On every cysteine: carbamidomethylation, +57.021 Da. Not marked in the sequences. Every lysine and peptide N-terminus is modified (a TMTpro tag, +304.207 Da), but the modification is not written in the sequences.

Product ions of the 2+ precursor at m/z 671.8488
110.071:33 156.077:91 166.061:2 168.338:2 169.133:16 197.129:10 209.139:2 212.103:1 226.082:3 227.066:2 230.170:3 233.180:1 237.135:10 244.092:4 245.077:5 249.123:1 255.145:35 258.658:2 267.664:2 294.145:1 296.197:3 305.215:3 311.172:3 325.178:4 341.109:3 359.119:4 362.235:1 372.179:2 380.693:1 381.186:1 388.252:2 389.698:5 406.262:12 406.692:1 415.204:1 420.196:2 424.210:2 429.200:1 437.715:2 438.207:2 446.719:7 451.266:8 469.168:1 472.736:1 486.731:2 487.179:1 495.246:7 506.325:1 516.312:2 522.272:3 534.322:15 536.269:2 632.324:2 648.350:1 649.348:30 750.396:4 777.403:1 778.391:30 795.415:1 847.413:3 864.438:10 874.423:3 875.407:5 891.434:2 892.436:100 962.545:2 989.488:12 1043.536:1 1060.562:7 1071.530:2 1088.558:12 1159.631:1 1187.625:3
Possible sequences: {"TQDENPVVH": "99%"}
Theoretical neutral mass: 1341.6849 Da
Share of listed intensity explained: 85%
Bond coverage: 8 of 8
Observed mass: 1341.683 Da
Stretches of unproven order: none
Fragment ions:
110.071  immonium H
156.077  y1
169.133  int. PV-CO
197.129  int. PV
212.103  int. NP
227.066  int. DE-H2O
237.135  y2-H2O
244.092  int. QD
245.077  int. DE
255.145  y2
296.197  int. PVV
305.215  intact tag
311.172  int. NPV
341.109  int. DEN-H2O
359.119  int. DEN
406.262  b1
451.266  y4
487.179  int. QDEN
506.325  a2
516.312  b2-H2O
534.322  b2
632.324  b3-NH3
649.348  b3
750.396  a4
778.391  b4
864.438  a5
874.423  b5-H2O
875.407  b5-NH3
892.436  b5
989.488  b6
1060.562  a7
1071.530  b7-NH3
1088.558  b7
1159.631  a8
1187.625  b8

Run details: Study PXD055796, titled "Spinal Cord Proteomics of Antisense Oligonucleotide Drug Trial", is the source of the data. The specimen is from Homo sapiens. The sample: run type: fraction series; material: spinal cord tissue; extract: high-pH reversed-phase peptide fraction; fraction: 23. Cleaved with trypsin. Fragmentation by HCD; spectra measured on Orbitrap Astral.